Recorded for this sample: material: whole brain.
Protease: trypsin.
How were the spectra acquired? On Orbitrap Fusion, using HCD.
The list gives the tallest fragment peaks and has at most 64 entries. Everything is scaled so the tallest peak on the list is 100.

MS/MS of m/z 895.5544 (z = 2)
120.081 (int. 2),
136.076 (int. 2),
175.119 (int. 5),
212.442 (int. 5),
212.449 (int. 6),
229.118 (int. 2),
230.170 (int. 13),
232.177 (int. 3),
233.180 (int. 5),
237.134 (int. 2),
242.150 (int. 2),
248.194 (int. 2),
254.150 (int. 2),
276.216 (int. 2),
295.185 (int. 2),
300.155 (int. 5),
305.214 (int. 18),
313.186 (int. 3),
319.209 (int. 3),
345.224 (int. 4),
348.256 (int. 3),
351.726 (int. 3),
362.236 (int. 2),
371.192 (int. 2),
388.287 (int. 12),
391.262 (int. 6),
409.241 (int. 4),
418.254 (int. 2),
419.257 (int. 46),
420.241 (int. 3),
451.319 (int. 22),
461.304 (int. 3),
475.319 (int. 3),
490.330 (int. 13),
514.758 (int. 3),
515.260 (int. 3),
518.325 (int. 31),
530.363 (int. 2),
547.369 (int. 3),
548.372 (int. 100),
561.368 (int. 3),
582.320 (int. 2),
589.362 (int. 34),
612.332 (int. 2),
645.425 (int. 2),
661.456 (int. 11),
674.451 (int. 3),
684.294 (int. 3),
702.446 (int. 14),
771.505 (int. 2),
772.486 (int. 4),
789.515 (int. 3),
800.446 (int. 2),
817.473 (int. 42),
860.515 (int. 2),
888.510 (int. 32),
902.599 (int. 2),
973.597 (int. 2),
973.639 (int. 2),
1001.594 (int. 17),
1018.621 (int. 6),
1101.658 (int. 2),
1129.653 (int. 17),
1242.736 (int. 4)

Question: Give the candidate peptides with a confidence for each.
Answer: (tmtpro)-NVALDALQLPK(tmtpro) 99%

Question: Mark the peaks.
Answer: 548.37 is y2, 419.26 is b1, 817.47 is b5, 589.36 is b3, 888.51 is b6, 518.33 is b2, 451.32 is y1, 305.21 is cleaved tag, 1129.65 is b8, 1001.59 is b7, 702.45 is b4, 490.33 is a2, 661.46 is y3, 391.26 is a1, 300.16 is int ALD, 1242.74 is b9, 772.49 is y4-NH3, 674.45 is a4, 313.19 is int ALQ, 789.52 is y4, 561.37 is a3, 1101.66 is a8, 771.51 is y4-H2O, 530.36 is y2-H2O, 973.60 is a7, 229.12 is int LD, 242.15 is int LQ, 371.19 is int ALDA, 860.52 is a6, 973.64 is y6, 800.45 is b5-NH3, 902.60 is y5

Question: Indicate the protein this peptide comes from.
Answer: F-box and leucine-rich repeat protein 18 (Fbxl18, D3ZU50), residues 341 to 351 (other genes whose proteins hold it: 1).

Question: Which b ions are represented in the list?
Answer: b1, b2, b3, b4, b5, b6, b7, b8 and b9.

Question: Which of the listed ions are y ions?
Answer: y1, y2, y3, y4, y5 and y6.

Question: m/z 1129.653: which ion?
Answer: You are looking at b8 at m/z 1129.653, which corresponds to the first 8 residues (NVALDALQ), charge 1+.